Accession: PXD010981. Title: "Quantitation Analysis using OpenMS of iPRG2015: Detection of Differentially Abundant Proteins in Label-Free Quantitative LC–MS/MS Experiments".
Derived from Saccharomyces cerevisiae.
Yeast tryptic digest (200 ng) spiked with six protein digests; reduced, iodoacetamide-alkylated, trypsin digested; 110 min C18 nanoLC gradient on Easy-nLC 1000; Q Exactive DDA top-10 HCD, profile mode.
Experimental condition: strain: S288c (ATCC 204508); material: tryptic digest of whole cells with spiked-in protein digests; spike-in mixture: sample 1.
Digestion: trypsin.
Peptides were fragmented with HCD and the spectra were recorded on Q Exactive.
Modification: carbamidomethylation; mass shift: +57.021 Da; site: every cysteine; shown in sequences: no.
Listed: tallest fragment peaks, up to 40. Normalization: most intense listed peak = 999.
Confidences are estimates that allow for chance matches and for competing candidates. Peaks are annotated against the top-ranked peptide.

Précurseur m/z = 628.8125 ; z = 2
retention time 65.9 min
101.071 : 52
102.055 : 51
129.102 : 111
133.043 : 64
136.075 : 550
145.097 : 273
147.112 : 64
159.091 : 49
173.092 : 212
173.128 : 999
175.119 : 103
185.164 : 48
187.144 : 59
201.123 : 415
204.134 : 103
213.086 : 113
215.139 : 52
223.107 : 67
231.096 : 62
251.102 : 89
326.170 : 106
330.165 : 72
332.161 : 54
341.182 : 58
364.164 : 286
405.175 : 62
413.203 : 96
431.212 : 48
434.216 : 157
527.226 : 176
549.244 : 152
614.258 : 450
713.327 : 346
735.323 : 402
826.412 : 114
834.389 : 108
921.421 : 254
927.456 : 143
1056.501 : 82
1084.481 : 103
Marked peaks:
147.112 → y1
204.134 → y2
364.164 → y3
527.226 → y4
614.258 → y5
713.327 → y6
826.412 → y7
927.456 → y8
1056.501 → y9
201.123 → b2
330.165 → b3
431.212 → b4
129.102 → y1-18
413.203 → b4-18
173.128 → a2
187.144 → internal TL-28
213.086 → internal ET-18
215.139 → internal TL
223.107 → internal SY-28
231.096 → internal ET
251.102 → internal SY
102.055 → Imm-E
133.043 → Imm-C(cam)
136.075 → Imm-Y
Interpretation: SLETLVSYCGK, probability 0.99
Error: -1.1 ppm; Bonds covered: 9 of 10; Protein match: Ribosome biogenesis protein MAK21 (MAK21, Q12176); Location: 304-314; Protein's organism: Saccharomyces cerevisiae; Residues whose order the peaks leave open: S1-L2